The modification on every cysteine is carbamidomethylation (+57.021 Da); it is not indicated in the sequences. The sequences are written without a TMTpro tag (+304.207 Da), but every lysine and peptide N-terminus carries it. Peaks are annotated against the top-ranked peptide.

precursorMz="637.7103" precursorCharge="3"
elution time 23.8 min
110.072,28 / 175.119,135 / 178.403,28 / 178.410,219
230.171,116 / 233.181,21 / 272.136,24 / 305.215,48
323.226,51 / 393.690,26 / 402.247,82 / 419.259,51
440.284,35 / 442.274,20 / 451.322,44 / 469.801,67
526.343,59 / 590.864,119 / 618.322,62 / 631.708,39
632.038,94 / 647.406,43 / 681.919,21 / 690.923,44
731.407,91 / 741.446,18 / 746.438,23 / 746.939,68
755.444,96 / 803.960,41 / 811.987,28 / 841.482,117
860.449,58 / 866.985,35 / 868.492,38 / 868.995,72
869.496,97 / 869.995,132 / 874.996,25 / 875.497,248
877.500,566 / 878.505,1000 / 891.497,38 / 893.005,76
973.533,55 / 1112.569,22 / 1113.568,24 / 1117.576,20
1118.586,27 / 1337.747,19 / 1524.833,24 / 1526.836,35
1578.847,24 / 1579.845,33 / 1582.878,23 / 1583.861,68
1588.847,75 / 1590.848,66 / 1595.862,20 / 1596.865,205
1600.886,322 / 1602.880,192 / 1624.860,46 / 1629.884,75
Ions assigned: 175.119 y(1), 590.864 b(5)^2, 755.444 b(8)^2, 632.038 parent-17^3, 731.407 y(6), 402.247 y(3), 746.939 y(10)^2, 469.801 b(3)^2, 618.322 y(5), 526.343 b(4)^2, 860.449 y(7), 973.533 y(8), 419.259 b(1), 305.215 cleaved tag, 690.923 b(7)^2, 647.406 b(6)^2, 631.708 parent-18^3, 811.987 b(9)^2, 272.136 y(2)-17, 746.438 b(8)-18^2, 681.919 b(7)-18^2
Plausible peptides: {"NSKIEISELNR": "99%"}
Modified residues: only the fixed ones; Formula: C70[13C]14H145N19[15N]4O26; Calculated mass: 1910.1082 Da; Precursor error: +0.4 ppm; Explained intensity: 23%; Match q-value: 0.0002; Residues the ladder does not order: S2-K3

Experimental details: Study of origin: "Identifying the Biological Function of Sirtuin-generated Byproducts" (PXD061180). Taxon: Homo sapiens. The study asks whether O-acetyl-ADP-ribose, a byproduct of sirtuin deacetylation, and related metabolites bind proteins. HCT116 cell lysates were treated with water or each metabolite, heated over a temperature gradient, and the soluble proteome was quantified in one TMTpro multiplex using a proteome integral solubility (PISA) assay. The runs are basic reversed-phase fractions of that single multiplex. Sample conditions: strain: HCT116; material: cell lysate; extract: soluble fraction after 48-58 °C heat gradient; multiplexed treatments: water control, O-acetyl-ADP-ribose, ADP-ribose, nicotinamide, NAD, AMP (1 mM each). Digestion was done with trypsin. Note that the data were acquired on Orbitrap Fusion Lumos with HCD fragmentation.